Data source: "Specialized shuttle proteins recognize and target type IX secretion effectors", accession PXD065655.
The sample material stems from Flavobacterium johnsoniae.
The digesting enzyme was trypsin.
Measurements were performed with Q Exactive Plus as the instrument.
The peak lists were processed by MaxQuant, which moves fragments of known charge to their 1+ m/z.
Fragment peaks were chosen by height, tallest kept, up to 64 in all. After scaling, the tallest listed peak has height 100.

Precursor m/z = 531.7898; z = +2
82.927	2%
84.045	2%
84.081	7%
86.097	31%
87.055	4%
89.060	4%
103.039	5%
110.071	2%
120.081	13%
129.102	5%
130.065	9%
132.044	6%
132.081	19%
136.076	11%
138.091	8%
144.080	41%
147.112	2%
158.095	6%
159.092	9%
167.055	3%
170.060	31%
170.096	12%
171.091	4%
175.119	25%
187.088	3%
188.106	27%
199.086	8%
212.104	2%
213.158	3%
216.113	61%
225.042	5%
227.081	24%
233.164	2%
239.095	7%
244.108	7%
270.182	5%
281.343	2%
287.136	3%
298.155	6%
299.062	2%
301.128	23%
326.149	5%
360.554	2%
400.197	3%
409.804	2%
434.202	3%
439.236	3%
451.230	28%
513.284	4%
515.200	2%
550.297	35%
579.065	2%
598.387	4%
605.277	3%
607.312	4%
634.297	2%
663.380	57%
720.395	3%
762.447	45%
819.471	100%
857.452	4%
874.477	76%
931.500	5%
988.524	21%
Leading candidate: [+57.0215]-WGVLVFER, probability 0.80
Interpreted peaks: y1 at 175.119, y3 at 451.230, y4 at 550.297, y5 at 663.380, y6 at 762.447, y7 at 819.471, b1 at 244.108, b2 at 301.128, b3 at 400.197, b4 at 513.284, y1-NH3 at 158.095, y2-NH3 at 287.136, y3-NH3 at 434.202, a1 at 216.113, int(VL) at 213.158, int(GVL) at 270.182, E-H2O immonium at 84.045, L/I immonium at 86.097, F immonium at 120.081, W immonium at 159.092